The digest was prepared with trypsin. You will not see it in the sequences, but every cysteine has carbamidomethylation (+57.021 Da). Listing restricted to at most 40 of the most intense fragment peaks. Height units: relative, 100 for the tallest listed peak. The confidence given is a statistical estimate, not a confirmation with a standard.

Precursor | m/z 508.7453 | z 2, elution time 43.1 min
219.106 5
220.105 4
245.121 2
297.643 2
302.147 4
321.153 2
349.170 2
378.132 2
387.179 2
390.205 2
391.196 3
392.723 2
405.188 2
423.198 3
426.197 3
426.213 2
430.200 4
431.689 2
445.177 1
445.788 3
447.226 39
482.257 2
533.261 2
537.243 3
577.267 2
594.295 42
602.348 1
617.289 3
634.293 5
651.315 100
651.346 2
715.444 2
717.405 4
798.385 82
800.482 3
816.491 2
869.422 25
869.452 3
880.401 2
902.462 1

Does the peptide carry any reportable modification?
No modifications to list.

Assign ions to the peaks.
y3+ 390.205, y4+ 447.226, y5+ 594.295, y6+ 651.315, y7+ 798.385, y8+ 869.422, b4+ 423.198, y2-NH3+ 245.121, y4-NH3+ 430.200, y5-NH3+ 577.267, y6-NH3+ 634.293, y8-H2O++ 426.213, b4-H2O+ 405.188

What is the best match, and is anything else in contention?
- FAFGFGQSR, 0.99

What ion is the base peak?
m/z 651.315 = y6+; the last 6 residues (GFGQSR), charge 1+.

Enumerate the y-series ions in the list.
y3, y4, y5, y6, y7 and y8.

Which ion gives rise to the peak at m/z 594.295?
mz=594.295; ion=y5+; description=the last 5 residues (FGQSR), charge 1+

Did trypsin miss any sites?
Zero missed sites.